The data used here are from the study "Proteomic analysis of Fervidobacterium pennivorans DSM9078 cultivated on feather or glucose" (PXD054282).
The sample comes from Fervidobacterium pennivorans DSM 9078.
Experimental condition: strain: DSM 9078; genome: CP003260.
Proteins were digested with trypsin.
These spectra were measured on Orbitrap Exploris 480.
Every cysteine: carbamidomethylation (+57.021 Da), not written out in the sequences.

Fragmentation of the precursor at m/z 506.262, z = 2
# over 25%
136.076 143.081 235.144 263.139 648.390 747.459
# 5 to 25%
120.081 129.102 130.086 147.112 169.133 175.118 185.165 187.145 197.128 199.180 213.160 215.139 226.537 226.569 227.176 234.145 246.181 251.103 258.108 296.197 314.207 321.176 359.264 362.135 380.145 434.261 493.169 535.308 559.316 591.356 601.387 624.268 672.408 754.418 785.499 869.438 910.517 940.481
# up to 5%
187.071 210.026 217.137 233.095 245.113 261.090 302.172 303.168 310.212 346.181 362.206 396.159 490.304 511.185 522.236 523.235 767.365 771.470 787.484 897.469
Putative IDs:
#1 AADYTMLVK (99%)
Modified residues: none | Monoisotopic mass: 1010.5107 Da | Bond coverage: 8 of 8 | Order not fixed by the main ion series: none
Annotation: 147.112 = y1, 246.181 = y2, 359.264 = y3, 490.304 = y4, 591.356 = y5, 754.418 = y6, 869.438 = y7, 940.481 = y8, 143.081 = b2, 258.108 = b3, 129.102 = y1-H2O, 130.086 = y1-NH3, 346.181 = TML internal, 362.135 = DYT-H2O internal, 380.145 = DYT internal, 396.159 = YTM internal, 511.185 = DYTM internal, 136.076 = Y immonium
Likely also present: VYVITISSK (2+, m/z 505.30): 234.145 = y2, 263.139 = b2, 321.176 = y3, 362.206 = b3, 434.261 = y4, 535.308 = y5, 648.390 = y6, 747.459 = y7, 910.517 = y8